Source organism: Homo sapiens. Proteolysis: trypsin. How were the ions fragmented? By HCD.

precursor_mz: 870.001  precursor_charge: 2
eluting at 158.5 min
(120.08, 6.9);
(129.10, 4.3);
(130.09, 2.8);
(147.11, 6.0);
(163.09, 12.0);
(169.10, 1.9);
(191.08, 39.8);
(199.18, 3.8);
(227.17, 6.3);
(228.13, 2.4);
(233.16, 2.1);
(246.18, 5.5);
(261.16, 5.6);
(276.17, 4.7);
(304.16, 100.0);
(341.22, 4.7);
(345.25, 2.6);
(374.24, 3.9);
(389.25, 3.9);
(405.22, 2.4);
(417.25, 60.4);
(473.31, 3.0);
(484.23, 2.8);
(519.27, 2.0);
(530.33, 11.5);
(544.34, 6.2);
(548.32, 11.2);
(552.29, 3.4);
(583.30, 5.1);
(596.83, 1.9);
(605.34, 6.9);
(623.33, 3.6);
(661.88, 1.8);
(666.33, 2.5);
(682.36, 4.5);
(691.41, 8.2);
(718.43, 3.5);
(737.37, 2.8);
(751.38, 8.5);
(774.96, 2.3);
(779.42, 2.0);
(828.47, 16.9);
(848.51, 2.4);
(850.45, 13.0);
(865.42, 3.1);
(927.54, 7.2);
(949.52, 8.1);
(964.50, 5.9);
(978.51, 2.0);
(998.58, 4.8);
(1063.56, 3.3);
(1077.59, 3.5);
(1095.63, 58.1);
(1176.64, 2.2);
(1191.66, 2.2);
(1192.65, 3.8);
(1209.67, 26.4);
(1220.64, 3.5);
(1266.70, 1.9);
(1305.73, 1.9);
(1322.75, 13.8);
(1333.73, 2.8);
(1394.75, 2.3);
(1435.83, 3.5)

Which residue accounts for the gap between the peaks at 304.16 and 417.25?
Gap 113.09: leucine or isoleucine (L/I), residue mass 113.08.

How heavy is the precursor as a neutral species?
The neutral mass is 1737.987 Da, from (m/z − 1.00728) × 2.

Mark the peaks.
y1 at 147.11; y2 at 246.18; y3 at 345.25; y4 at 473.31; y5 at 544.34; y6 at 691.41; y7 at 828.47; y8 at 927.54; y9 at 998.58; y10 at 1095.63; y10++ at 548.32; y11 at 1209.67; y11++ at 605.34; y12 at 1322.75; y12++ at 661.88; y13 at 1435.83; y13++ at 718.43; y14++ at 774.96; b1 at 191.08; b2 at 304.16; b3 at 417.25; b4 at 530.33; b11 at 1266.70; b12 at 1394.75; y1-H2O at 129.10; y1-NH3 at 130.09; y11-NH3 at 1192.65; y11-NH3++ at 596.83; y12-NH3 at 1305.73; a1 at 163.09; a2 at 276.17; a3 at 389.25; int PA at 169.10; int LL-CO at 199.18; int LL at 227.17; int LN at 228.13; int LLN at 341.22; int PAVH at 405.22; int HFAQ at 484.23; int PAVHF at 552.29; int PAVHFA at 623.33; imm(F) at 120.08

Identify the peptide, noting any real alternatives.
(carb)-FLLLNPAVHFAQVVK, probability 0.99

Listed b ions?
b1, b2, b3, b4, b11 and b12.

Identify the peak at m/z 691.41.
The ion y6 gives the peak at m/z 691.41; it corresponds to the last 6 residues (FAQVVK), charge 1+.

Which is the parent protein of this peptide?
ATP-dependent DNA helicase DDX11 (DDX11, Q96FC9), residues 597 to 611; the same sequence is also encoded elsewhere (other genes: 2).